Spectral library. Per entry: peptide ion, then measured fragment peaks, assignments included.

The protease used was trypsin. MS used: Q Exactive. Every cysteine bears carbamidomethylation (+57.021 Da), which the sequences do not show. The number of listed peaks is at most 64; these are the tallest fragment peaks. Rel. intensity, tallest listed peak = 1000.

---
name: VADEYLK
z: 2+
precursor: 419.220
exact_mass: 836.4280
mz: [72.0813, 143.1177, 738.3668, 86.0969, 667.3286, 171.1124, 147.1129, 136.0758, 260.1961, 129.1020, 316.1125, 84.0813, 552.2977, 120.0805, 408.1407, 423.2587, 130.0867, 70.0656, 187.0703, 479.1755, 245.0760, 249.1586, 72.0651, 442.2766, 293.1137, 175.1208, 180.1014]
RelativeIntensity: [1000, 264, 198, 155, 131, 120, 86, 82, 81, 62, 47, 43, 39, 39, 36, 36, 31, 18, 17, 17, 17, 17, 15, 13, 12, 11, 11]
assignment: ["immonium V", "a2+", "y6+", "immonium L/I", "y5+", "b2+", "y1+", "immonium Y", "y2+", "y1-H2O+", "int(ADE)", "immonium K-NH3", "y4+", null, "int(DEY)", "y3+", "y1-NH3+", null, "int(AD)", "int(ADEY)", "int(DE)", null, null, null, "int(EY)", null, null]
Reliability: 0.99

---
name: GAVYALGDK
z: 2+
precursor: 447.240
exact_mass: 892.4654
mz: [72.0814, 666.3441, 503.2815, 101.0712, 136.0756, 86.0970, 129.0659, 319.1604, 432.2452, 228.1340, 235.1438, 765.4105, 147.1126, 129.1023, 183.1128, 143.1178, 70.0657, 120.0810, 263.1393, 235.1074, 262.1392, 334.1754, 92.2764, 84.0813, 171.1134, 200.1391, 207.1132, 187.1074, 249.1582, 617.3674, 84.0448, 72.0662, 247.1059, 226.1178, 130.0857, 126.0706]
RelativeIntensity: [1000, 318, 207, 203, 195, 168, 154, 121, 113, 112, 105, 94, 73, 62, 61, 48, 41, 41, 37, 37, 35, 33, 28, 23, 16, 15, 14, 14, 13, 13, 12, 12, 11, 11, 11, 11]
assignment: ["immonium V", "y6+", "y5+", "a2+", "immonium Y", "immonium L/I", "b2+", "y3+", "y4+", "b3+", "int(VY-CO)", "y7+", "y1+", "y1-H2O+", null, "int(AV-CO)", null, null, "int(VY)", "int(YA)", "y2+", "int(AVY)", null, "immonium K-NH3", "int(AV)", "a3+", "int(YA-CO)", null, null, null, null, null, null, null, "y1-NH3+", null]
Reliability: 0.99

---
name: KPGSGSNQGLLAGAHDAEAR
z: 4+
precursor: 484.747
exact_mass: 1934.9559
mz: [246.1570, 449.2141, 561.2658, 698.3209, 826.3850, 446.2354, 349.6659, 505.7555, 897.4216, 175.1197, 813.4029, 413.6956, 514.2654, 796.3651, 898.4141, 284.1976, 759.4119, 242.1511, 157.1340, 496.2521, 209.1040, 385.1841, 314.6574, 453.2408, 185.1291, 515.2794, 628.3163, 171.1133, 645.3369, 183.1498, 769.3633, 653.2672, 246.1329, 452.1916, 215.1399, 309.1671, 253.0933, 517.2316, 323.1704, 630.2876, 226.1561, 199.1812, 428.7357, 427.2302, 381.1662, 240.1370, 155.0820, 299.1371]
RelativeIntensity: [1000, 836, 823, 742, 642, 480, 441, 420, 402, 392, 379, 314, 302, 274, 198, 143, 140, 138, 134, 132, 124, 124, 120, 119, 119, 118, 118, 117, 115, 114, 111, 93, 92, 89, 89, 86, 86, 86, 83, 82, 82, 78, 77, 77, 76, 73, 65, 64]
assignment: ["y2+", "y9++", "y5+", "y6+", "y8+", "y4+", "y6++", "y10++", "y9+", "y1+", null, "y8++", "b6+", "b9-NH3+", null, "int(GLL)", null, "int(LAG)", "int(LA-CO)", "b6-H2O+", "int(AH)", "y7++", "b7++", null, "int(LA)", null, null, "int(GL)", null, null, "y7+", null, null, null, null, null, "int(HD)", null, null, null, "b2+", null, null, "b5+", null, null, "int(PG)", "int(PGSG)"]
Reliability: 0.99

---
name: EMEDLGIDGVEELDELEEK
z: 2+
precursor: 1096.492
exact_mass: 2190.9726
mz: [1404.6385, 1574.7557, 1289.6151, 1133.5269, 245.0769, 487.1486, 647.3250, 376.1159, 603.2750, 875.4475, 243.0799, 518.2880, 261.0906, 505.1612, 372.1216, 167.0817, 358.1623, 286.1386, 387.1846, 185.0927]
RelativeIntensity: [1000, 646, 502, 394, 254, 237, 220, 211, 157, 144, 142, 142, 136, 135, 130, 128, 127, 125, 111, 104]
assignment: ["y12+", "y14+", "y11+", "y9+", "int(ED)", "b4-H2O+", "y5+", "int(MED)", null, "y7+", "b2-H2O+", "y4+", "b2+", "b4+", "b3-H2O+", null, "int(EDL)", "int(DLG)", "y3-H2O+", null]
Reliability: 0.99

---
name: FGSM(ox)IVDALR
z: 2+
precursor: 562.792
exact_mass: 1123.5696
mz: [175.1193, 686.4200, 573.3364, 359.2405, 293.1386, 201.1235, 215.1391, 674.3778, 288.2043, 276.1007, 474.2680, 205.0975, 159.0923, 173.1278, 292.1256, 177.1021, 185.1648, 185.1283]
RelativeIntensity: [1000, 817, 787, 289, 229, 222, 212, 196, 191, 172, 164, 163, 158, 157, 149, 134, 127, 125]
assignment: ["y1+", "y6+", "y5+", "y3+", null, null, null, null, "y2+", null, "y4+", "b2+", null, null, null, "a2+", null, "int(AL)"]
Reliability: 0.99